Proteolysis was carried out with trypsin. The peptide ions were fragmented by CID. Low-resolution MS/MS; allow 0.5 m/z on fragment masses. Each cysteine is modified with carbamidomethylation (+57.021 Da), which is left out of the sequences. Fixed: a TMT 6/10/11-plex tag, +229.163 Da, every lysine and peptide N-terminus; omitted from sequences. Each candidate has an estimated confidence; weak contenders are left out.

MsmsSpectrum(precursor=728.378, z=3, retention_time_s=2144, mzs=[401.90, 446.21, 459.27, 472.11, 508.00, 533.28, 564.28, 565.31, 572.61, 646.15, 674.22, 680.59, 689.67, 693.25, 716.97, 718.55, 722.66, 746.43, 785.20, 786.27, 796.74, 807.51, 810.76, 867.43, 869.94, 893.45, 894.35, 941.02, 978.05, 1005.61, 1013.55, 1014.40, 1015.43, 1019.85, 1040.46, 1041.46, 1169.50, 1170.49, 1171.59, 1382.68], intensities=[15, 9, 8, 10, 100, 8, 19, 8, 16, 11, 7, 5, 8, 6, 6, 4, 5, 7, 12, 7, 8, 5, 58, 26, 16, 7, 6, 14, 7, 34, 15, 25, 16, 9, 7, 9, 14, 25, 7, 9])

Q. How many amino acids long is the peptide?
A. Peptide length = 16 residues.

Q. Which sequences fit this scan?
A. SESIRPDEFSLEIFER
Posterior probability: 0.99

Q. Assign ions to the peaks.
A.
  401.90 b5++
  446.21 b2+
  508.00 b7++
  533.28 b3+
  564.28 y4+
  565.31 y4+ isotope
  572.61 b8++
  646.15 b9++ or b4+
  693.25 y5+
  722.66 p-H2O+++
  810.76 b12++
  867.43 b13++
  869.94 y14++
  893.45 y7+
  1014.40 b7+
  1015.43 b7+ isotope
  1040.46 y8+
  1169.50 y9+

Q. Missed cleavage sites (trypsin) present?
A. The peptide contains none.

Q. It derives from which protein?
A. 1-phosphatidylinositol 4,5-bisphosphate phosphodiesterase beta-3 (PLCB3, Q01970), residues 200 to 215.

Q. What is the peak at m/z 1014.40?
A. The peak at m/z 1014.40 belongs to b7+, i.e. the first 7 residues (SESIRPD), charge 1+.

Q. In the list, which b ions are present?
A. b2, b3, b5, b7, b8, b12 and b13.